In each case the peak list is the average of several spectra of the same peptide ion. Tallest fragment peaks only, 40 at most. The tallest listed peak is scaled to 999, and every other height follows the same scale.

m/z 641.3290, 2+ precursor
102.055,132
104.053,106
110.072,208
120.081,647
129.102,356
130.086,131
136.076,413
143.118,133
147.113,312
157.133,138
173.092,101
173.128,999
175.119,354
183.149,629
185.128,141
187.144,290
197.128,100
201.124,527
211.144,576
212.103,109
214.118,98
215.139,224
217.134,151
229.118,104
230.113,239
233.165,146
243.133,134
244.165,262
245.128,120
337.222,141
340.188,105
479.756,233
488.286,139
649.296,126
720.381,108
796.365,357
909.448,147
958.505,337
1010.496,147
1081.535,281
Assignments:
175.119 → y1 +R
649.296 → y5
796.365 → y6 +F
909.448 → y7 +L
1010.496 → y8 +T
1081.535 → y9 +A
201.124 → b2 +SI
173.128 → a2
244.165 → a3
102.055 → Imm-E
120.081 → Imm-F
Leading candidate: SIATLFELCER
Reliability: secure
Monoisotopic mass: 1280.6435 Da; Protein's organism: Escherichia coli; Residues the ladder does not order: S1-I2, E7-E10

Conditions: The sample was taken from Escherichia coli. Frag. method: HCD.